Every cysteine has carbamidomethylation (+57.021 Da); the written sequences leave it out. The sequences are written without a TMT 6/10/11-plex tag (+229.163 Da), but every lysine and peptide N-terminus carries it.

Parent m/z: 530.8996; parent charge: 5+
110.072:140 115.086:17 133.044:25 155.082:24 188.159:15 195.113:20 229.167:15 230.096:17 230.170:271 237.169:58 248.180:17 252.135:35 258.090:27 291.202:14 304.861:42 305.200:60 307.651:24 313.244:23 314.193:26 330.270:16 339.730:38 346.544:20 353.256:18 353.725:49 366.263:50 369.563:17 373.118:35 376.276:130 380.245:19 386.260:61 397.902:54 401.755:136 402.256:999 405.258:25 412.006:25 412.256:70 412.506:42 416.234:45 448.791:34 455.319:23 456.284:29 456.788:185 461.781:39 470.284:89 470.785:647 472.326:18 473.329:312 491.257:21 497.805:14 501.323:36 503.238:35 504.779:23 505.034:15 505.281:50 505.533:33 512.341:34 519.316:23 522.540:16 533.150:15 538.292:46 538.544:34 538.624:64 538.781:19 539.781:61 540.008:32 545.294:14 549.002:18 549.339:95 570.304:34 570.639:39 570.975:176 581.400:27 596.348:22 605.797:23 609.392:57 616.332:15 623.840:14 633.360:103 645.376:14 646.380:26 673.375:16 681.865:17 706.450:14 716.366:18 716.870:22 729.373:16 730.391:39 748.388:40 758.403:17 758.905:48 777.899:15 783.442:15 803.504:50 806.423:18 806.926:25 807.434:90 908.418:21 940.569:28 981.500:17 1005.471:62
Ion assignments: y1 376.276 | y2 473.329 | y2^2 237.169 | y3 633.360 | y4 748.388 | y5 908.418 | y6 1005.471 | y6^2 503.238 | y7^2 681.865 | y8^2 730.391 | y9^2 758.905 | y10^2 807.434 | y10^3 538.624 | y11^3 570.975 | b3 803.504 | b3^2 402.256 | b4 940.569 | b4^2 470.785 | b4^3 314.193 | b5^2 519.316 | b5^3 346.544 | b7^2 596.348 | b7^3 397.902 | b9^3 549.339 | b12^3 673.375 | y2-18 455.319 | y3-17 616.332 | b4-18^2 461.781 | internal PG 155.082 | internal PP 195.113 | internal PC-28 230.096 | internal PPG 252.135 | internal PC 258.090 | internal PCD 373.118 | internal GPK 512.341 | internal PCDC 533.150 | internal PGPK 609.392 | internal PPGPK 706.450 | imm(H) 110.072 | imm(C(cam)) 133.044 | cleaved tag 230.170
Best candidate: KTDHPPGPKPCDCPK
ID confidence: very high, 99%
Chemical formula: C105[13C]16H196N26[15N]4O31S2
Calculated mass: 2649.4542 Da
Error: +2.8 ppm
Intensity explained: 67%
Neutral mass: 2649.462 Da
Order taken from the database: K1-D3

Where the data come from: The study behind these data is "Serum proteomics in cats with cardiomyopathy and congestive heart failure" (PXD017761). Organism(s): Felis catus. Conditions of this sample: material: serum. enzyme=trypsin. Note that the instrument was Q Exactive.